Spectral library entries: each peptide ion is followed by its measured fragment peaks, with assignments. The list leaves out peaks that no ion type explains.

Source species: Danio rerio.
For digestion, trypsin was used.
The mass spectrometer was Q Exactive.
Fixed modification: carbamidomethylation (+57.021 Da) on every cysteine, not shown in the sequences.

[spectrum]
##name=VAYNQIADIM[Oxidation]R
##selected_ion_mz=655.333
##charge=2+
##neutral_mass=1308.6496
#m/z	INTENSITY	Annotation
101.071	11	imm. Q
136.076	100	imm. Y
143.118	26	a(2)
171.113	27	b(2)
175.119	13	y(1)
207.112	9	int(AY-CO)
235.107	7	int(AY)
243.109	18	int(NQ)
250.119	5	int(YN-CO)
258.158	2	y(2)-CH4SO
278.113	25	int(YN)
305.127	2	y(2)-NH3
322.156	8	y(2)
334.176	7	b(3)
349.151	4	int(AYN)
356.192	4	int(NQI)
371.239	18	y(3)-CH4SO
406.172	11	int(YNQ)
420.224	2	a(4)
422.723	5	y(7)-H2O^2+
431.195	3	b(4)-NH3
435.239	24	y(3)
448.219	7	b(4)
477.211	7	int(AYNQ)
486.267	10	y(4)-CH4SO
550.266	16	y(4)
557.305	48	y(5)-CH4SO
559.246	6	b(5)-NH3
576.278	5	b(5)
621.302	69	y(5)
670.388	42	y(6)-CH4SO
734.386	45	y(6)
798.446	18	y(7)-CH4SO
844.442	3	y(7)-H2O
845.425	7	y(7)-NH3
862.443	18	y(7)
912.489	28	y(8)-CH4SO
959.465	4	y(8)-NH3
976.487	20	y(8)
1075.555	14	y(9)-CH4SO
1122.517	3	y(9)-NH3
1139.549	8	y(9)
1146.591	4	y(10)-CH4SO
1210.598	3	y(10)
Confidence: firm, 99%

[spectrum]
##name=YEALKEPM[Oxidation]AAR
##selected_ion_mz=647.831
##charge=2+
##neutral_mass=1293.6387
#m/z	INTENSITY	Annotation
101.107	10	imm. K
102.055	18	imm. E
136.076	100	imm. Y
158.092	9	y(1)-NH3
175.119	55	y(1)
265.118	46	a(2)
293.113	78	b(2)
355.199	9	int(KEP)
364.149	80	b(3)
409.712	9	y(7)^2+
469.775	9	y(9)-CH4SO^2+
497.284	46	y(5)-CH4SO
501.771	13	y(9)^2+
561.280	51	y(5)
566.292	12	y(10)^2+
626.326	30	y(6)-CH4SO
638.820	15	prec-H2O^2+
690.322	36	y(6)
734.366	11	b(6)
754.418	43	y(7)-CH4SO
818.417	38	y(7)
867.506	12	y(8)-CH4SO
931.494	14	y(8)
938.545	28	y(9)-CH4SO
1002.531	15	y(9)
Confidence: good, 90%

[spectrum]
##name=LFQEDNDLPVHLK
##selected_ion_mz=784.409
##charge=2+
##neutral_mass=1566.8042
#m/z	INTENSITY	Annotation
110.071	33	imm. H
120.081	97	imm. F
129.102	20	y(1)-H2O
130.086	13	y(1)-NH3
147.113	22	y(1)
201.123	9	int(DL-CO)
223.155	6	int(HL-CO)
229.118	6	int(DL)
230.077	5	int(DN)
230.114	7	int(QE-CO)
233.165	77	a(2)
240.098	4	int(QE-H2O)
242.186	5	y(2)-H2O
251.150	28	int(HL)
258.109	13	int(QE)
260.196	19	y(2)
261.159	25	b(2)
276.134	25	int(FQ)
334.187	20	int(PVH)
343.162	12	int(NDL)
345.104	5	int(DND)
355.124	6	int(QED-H2O)
373.135	7	int(QED)
379.246	4	y(3)-H2O
389.216	14	b(3)
397.255	48	y(3)
405.176	7	int(FQE)
447.271	17	int(LPVH)
496.324	9	y(4)
593.376	100	y(5)
645.329	25	y(11)-H2O^2+
706.461	39	y(6)
775.405	7	prec-H2O^2+
821.486	15	y(7)
935.534	18	y(8)
1050.560	33	y(9)
1161.583	13	y(10)-H2O
1179.599	45	y(10)
1307.658	12	y(11)
Confidence: firm, 99%

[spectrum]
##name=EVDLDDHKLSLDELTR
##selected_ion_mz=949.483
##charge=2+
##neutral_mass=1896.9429
#m/z	INTENSITY	Annotation
175.118	22	y(1)
201.123	27	a(2)
211.107	7	b(2)-H2O
229.118	13	b(2)
253.092	10	int(DH)
259.139	6	y(2)-NH3
266.160	16	int(HK)
276.165	5	y(2)
326.134	17	b(3)-H2O
344.145	21	b(3)
368.120	4	int(DDH)
381.185	5	int(DHK)
389.249	14	y(3)
445.191	5	int(SLDE)
459.172	8	int(DLDD)
518.292	52	y(4)
537.812	6	y(9)^2+
606.340	44	y(10)^2+
633.321	15	y(5)
663.852	15	y(11)^2+
687.282	7	b(6)
721.365	10	y(12)^2+
746.401	15	y(6)
768.901	6	y(13)-H2O^2+
777.909	26	y(13)^2+
796.343	15	a(7)
824.338	18	b(7)
826.912	8	y(14)-NH3^2+
833.435	66	y(7)
835.423	29	y(14)^2+
884.954	6	y(15)^2+
885.451	7	y(15)^2+ 13C
928.503	6	y(8)-H2O
934.426	15	b(8)-H2O
940.471	75	prec-H2O^2+
946.519	100	y(8)
952.434	22	b(8)
1037.521	6	a(9)
1047.508	12	b(9)-H2O
1065.515	11	b(9)
1074.612	55	y(9)
1193.666	6	y(10)-H2O
1211.671	38	y(10)
1326.696	14	y(11)
1362.645	5	b(12)-H2O
1441.731	19	y(12)
1669.837	6	y(14)
Confidence: firm, 99%

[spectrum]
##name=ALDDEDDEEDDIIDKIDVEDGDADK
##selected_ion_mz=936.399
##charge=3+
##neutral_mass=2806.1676
#m/z	INTENSITY	Annotation
244.129	13	y(2)-H2O
262.140	33	y(2)
300.155	33	b(3)
333.178	46	y(3)
342.093	27	int(DDE-H2O)
344.146	22	int(LDD)
360.104	42	int(DDE)
415.181	21	b(4)
475.131	17	int(DDED)
489.148	14	int(EDDE)
505.226	86	y(5)
602.790	16	y(11)^2+
620.252	43	y(6)
749.294	54	y(7)
773.392	16	y(14)^2+
848.370	54	y(8)
888.411	15	y(16)^2+
952.927	18	y(17)^2+
963.397	100	y(9)
1008.449	14	y(18)-H2O^2+
1017.448	20	y(18)^2+
1074.971	30	y(19)^2+
1076.481	55	y(10)
1132.483	46	y(20)^2+
1196.997	22	y(21)^2+
1204.571	50	y(11)
1254.533	20	y(22)^2+
1301.579	17	y(12)-H2O
1303.530	26	y(23)-NH3^2+
1312.033	49	y(23)^2+
1319.595	60	y(12)
1432.687	47	y(13)
1545.756	17	y(14)
1660.775	16	y(15)
Confidence: firm, 99%